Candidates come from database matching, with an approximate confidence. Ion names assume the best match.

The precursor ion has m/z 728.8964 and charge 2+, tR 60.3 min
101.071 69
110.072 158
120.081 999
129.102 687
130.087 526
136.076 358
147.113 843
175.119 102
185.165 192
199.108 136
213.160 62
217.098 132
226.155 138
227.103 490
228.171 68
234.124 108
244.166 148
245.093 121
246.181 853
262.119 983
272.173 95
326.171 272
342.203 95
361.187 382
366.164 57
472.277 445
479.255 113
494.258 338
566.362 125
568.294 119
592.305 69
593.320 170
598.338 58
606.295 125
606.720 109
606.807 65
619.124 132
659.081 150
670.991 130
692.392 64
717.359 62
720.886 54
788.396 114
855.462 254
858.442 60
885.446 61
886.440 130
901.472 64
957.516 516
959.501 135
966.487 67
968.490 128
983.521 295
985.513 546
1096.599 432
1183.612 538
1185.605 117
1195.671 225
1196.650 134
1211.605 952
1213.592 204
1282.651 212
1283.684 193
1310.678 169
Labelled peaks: no assignments
Leading candidate: unknown
Observed mass: 1455.778 Da

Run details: The sample under study is from Homo sapiens. The sample: strain: HEK293T; material: cells; treatment: paclitaxel (mitotic arrest); time: mitosis; medium: DMEM with 10% fetal bovine serum; extract: anti-FLAG immunoprecipitation, in-gel digest. Digestion protease: trypsin. Measured on Q Exactive HF (HCD).